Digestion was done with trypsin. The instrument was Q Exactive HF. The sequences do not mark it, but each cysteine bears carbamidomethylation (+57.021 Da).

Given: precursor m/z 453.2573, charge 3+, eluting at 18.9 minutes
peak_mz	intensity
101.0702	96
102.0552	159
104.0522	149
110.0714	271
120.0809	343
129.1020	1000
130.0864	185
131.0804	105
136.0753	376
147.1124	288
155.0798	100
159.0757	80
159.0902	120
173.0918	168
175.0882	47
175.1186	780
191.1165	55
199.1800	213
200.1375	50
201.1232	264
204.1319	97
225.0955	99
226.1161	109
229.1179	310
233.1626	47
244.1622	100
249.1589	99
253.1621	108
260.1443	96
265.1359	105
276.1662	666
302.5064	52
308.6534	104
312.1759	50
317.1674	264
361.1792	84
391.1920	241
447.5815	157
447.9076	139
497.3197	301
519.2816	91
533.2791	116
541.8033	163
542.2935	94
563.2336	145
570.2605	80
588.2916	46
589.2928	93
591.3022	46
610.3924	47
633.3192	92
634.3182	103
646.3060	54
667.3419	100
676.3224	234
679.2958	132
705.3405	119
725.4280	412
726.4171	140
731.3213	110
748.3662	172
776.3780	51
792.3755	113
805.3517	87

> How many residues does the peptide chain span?
It contains 11 residues.

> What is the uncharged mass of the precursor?
The calculation (m/z − 1.00728) × 3 returns 1356.750 Da.

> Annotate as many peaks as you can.
101.0702 is immonium Q, 175.1186 is y1, 249.1589 is b4++, 253.1621 is b2-NH3, 260.1443 is y4++, 276.1662 is y2, 308.6534 is y5-NH3++, 317.1674 is y5++, 391.1920 is y3, 447.5815 is parent-NH3+++, 497.3197 is b4, 519.2816 is y4, 533.2791 is b9-NH3++, 541.8033 is b9++, 610.3924 is b5, 633.3192 is y5, 725.4280 is b6, 731.3213 is y6-NH3, 748.3662 is y6

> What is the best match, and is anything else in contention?
IRVQIDNKDTR
Certainty: very high

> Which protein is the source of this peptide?
Coatomer subunit delta (A0A7M7G9J5), residues 318 to 328.

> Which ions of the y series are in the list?
y1, y2, y3, y4, y5 and y6.